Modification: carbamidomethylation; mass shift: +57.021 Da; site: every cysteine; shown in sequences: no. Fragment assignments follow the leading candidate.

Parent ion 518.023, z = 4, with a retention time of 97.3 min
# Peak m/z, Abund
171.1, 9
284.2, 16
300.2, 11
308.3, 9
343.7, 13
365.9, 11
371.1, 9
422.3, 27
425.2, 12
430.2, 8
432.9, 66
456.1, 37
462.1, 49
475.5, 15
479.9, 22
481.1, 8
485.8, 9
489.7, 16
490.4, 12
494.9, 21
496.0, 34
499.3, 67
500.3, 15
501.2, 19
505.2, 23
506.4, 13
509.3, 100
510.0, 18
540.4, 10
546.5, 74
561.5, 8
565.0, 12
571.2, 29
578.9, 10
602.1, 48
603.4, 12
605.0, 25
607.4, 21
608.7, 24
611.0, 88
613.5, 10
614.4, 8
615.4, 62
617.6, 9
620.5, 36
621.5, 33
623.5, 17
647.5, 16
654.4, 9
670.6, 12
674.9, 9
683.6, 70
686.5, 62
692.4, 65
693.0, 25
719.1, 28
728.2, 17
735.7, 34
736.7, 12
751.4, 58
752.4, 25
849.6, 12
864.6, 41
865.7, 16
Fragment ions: 496.0 y8^2+; 546.5 y9^2+; 611.0 y10^2+; 692.4 y11^2+; 462.1 y11^3+; 728.2 y12^2+; 371.1 b3; 615.4 b5; 308.3 b5^2+; 686.5 b6; 849.6 b7; 425.2 b7^2+; 540.4 b9^2+; 670.6 b11^2+; 602.1 y5 or y10-18^2+
Shortlist:
1) RITDEAYETFLKNEIAR, high, 99%
Calculated monoisotopic mass: 2068.0589 Da | Backbone bonds with an ion: 7 of 16 | From protein: 5-methyltetrahydropteroyltriglutamate--homocysteine methyltransferase (metE, A6QE38) | Protein positions: 440-456 | Taxon: Staphylococcus aureus | Precursor neutral mass: 2068.063 Da | Stretches of unproven order: R1-T3, D4-E5, F10-L11, K12-R17

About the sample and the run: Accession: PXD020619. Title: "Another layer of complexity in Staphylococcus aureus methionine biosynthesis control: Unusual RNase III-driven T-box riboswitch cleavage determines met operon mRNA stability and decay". Taxon: Staphylococcus aureus subsp. aureus str. Newman. Protease: trypsin. The data were collected using CID fragmentation. Low-resolution MS/MS; allow 0.5 m/z on fragment masses.